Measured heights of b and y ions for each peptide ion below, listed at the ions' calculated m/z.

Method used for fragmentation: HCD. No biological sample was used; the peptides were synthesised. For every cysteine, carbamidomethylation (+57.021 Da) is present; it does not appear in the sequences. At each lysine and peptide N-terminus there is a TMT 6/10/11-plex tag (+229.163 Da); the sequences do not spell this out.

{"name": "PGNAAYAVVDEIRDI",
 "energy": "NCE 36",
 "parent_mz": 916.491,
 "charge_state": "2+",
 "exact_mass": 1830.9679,
 "ms2": {"384.244": [143, "b2"],"403.230": [271, "y3"],"498.287": [357, "b3"],"516.314": [872, "y4"],"569.324": [443, "b4"],"640.362": [586, "b5"],"645.357": [1000, "y5"],"760.384": [129, "y6"],"793.430": [386, "b13(2+)"],"803.425": [486, "b6"],"850.944": [500, "b14(2+)"],"859.452": [200, "y7"],"874.462": [671, "b7"],"973.530": [471, "b8"],"1072.599": [257, "b9"],"1187.626": [614, "b10"],"1263.658": [200, "y11"],"1316.668": [214, "b11"]}}

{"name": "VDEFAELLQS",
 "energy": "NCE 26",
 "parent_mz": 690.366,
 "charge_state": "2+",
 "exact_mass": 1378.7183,
 "ms2": {"234.108": [340, "y2"],"347.193": [80, "y3"],"720.377": [100, "b4"],"791.414": [120, "b5"],"920.456": [1000, "b6"],"1033.540": [820, "b7"],"1146.624": [480, "b8"]}}

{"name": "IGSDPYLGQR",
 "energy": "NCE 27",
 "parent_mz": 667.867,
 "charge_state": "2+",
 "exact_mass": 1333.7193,
 "ms2": {"175.119": [60, "y1"],"343.254": [80, "b1"],"360.199": [10, "y3"],"400.276": [20, "b2"],"487.308": [10, "b3"],"602.335": [1000, "b4"],"636.346": [10, "y5"],"733.399": [820, "y6"],"862.451": [30, "b6"],"975.535": [20, "b7"],"992.480": [40, "y9"]}}

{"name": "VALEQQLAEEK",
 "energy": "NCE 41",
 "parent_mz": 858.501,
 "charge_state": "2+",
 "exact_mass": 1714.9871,
 "ms2": {"329.239": [810, "b1"],"376.276": [400, "y1"],"400.276": [1000, "b2"],"505.318": [300, "y2"],"513.360": [470, "b3"],"634.361": [210, "y3"],"642.402": [500, "b4"],"705.398": [290, "y4"],"770.461": [290, "b5"],"818.482": [180, "y5"],"898.520": [310, "b6"],"946.541": [60, "y6"],"1011.604": [130, "b7"],"1074.599": [40, "y7"],"1082.641": [70, "b8"],"1203.642": [30, "y8"],"1211.683": [30, "b9"],"1316.726": [20, "y9"],"1340.726": [10, "b10"],"1387.763": [30, "y10"]}}

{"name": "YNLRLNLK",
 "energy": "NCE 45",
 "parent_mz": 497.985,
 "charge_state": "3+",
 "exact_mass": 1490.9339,
 "ms2": {"376.276": [670, "y1"],"388.734": [120, "b4(2+)"],"393.234": [420, "b1"],"445.276": [20, "b5(2+)"],"489.360": [310, "y2"],"493.340": [30, "y6(2+)"],"502.298": [70, "b6(2+)"],"507.276": [1000, "b2"],"550.361": [50, "y7(2+)"],"558.840": [10, "b7(2+)"],"603.403": [300, "y3"],"620.361": [350, "b3"],"716.487": [200, "y4"],"776.462": [20, "b4"],"889.546": [10, "b5"],"1003.589": [20, "b6"],"1116.673": [10, "b7"]}}

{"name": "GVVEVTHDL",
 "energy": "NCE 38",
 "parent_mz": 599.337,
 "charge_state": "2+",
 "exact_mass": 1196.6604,
 "ms2": {"132.102": [40, "y1"],"247.129": [30, "y2"],"384.188": [350, "y3"],"386.260": [190, "b2"],"476.277": [110, "b7(2+)"],"485.235": [80, "y4"],"485.328": [250, "b3"],"533.790": [380, "b8(2+)"],"614.371": [1000, "b4"],"713.440": [640, "b5"],"814.487": [740, "b6"]}}

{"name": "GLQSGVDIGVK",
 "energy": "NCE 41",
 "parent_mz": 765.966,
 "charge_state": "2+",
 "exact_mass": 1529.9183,
 "ms2": {"287.192": [660, "b1"],"376.276": [790, "y1"],"400.276": [540, "b2"],"475.344": [150, "y2"],"528.334": [500, "b3"],"532.366": [490, "y3"],"615.366": [260, "b4"],"645.450": [480, "y4"],"672.388": [430, "b5"],"760.477": [160, "y5"],"771.456": [200, "b6"],"859.545": [30, "y6"],"886.483": [1000, "b7"],"916.567": [80, "y7"],"999.567": [100, "b8"],"1003.599": [90, "y8"],"1056.589": [190, "b9"],"1155.657": [30, "b10"],"1244.741": [20, "y10"]}}

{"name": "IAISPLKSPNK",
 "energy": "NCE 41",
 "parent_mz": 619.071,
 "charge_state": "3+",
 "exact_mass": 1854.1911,
 "ms2": {"343.254": [780, "b1"],"376.276": [430, "y1"],"414.291": [990, "b2"],"490.319": [150, "y2"],"516.334": [160, "y5(2+)"],"527.375": [620, "b3"],"587.371": [1000, "y3"],"591.405": [210, "b7(2+)"],"614.407": [550, "b4"],"621.403": [550, "y7(2+)"],"634.921": [110, "b8(2+)"],"664.919": [320, "y8(2+)"],"674.403": [660, "y4"],"721.461": [110, "y9(2+)"],"756.979": [190, "y10(2+)"],"824.544": [110, "b6"],"1031.661": [90, "y5"],"1144.745": [60, "y6"],"1241.798": [150, "y7"],"1328.830": [110, "y8"]}}